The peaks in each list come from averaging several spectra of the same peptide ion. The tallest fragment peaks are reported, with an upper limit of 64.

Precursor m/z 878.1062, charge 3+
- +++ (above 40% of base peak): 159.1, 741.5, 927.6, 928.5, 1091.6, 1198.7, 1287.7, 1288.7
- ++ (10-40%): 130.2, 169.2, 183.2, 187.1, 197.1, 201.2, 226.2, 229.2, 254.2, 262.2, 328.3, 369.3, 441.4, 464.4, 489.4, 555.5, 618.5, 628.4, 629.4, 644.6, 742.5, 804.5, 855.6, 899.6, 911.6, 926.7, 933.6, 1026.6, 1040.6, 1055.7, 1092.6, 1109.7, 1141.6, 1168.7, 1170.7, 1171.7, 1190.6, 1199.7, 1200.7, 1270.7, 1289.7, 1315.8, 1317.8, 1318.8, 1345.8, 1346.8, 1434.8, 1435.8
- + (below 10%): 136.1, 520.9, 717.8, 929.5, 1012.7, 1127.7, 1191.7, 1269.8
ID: RNLEDLWLSAFPVGTEWENIDK
Est. probability: 99%
Modified residues: none
Calculated monoisotopic mass: 2631.2969 Da
Cleavages seen: 15 of 21
Fragment annotation:
  1287.7 y(11)
  741.5 b(6)
  927.6 b(7)
  1288.7 y(11) iso1
  159.1 immonium W
  1198.7 b(10)
  1091.6 y(9)
  928.5 b(7) iso1
  628.4 b(5)
  1345.8 b(11)
  1199.7 b(10) iso1
  742.5 b(6) iso1
  644.6 y(11)++
  464.4 b(7)++
  1170.7 a(10)
  1092.6 y(9) iso1
  1346.8 b(11) iso1
  1109.7 b(9)-H2O
  804.5 y(6)
  1190.6 y(10)
  489.4 y(4)
  1040.6 b(8)
  629.4 b(5) iso1
  254.2 b(2)-NH3
  618.5 y(5)
  933.6 y(7)
  1270.7 y(11)-NH3
  130.2 y(1)-NH3
  1434.8 y(12)
  262.2 y(2)
  1435.8 y(12) iso1
  520.9 b(8)++
  136.1 b(2)++
  1191.7 y(10) iso1
  1269.8 y(11)-H2O
  717.8 y(12)++
  1127.7 b(9)
  1012.7 a(8)

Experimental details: The sample material stems from Zea mays. Note that fragmentation was by HCD. Fragment tolerance: 0.5 m/z.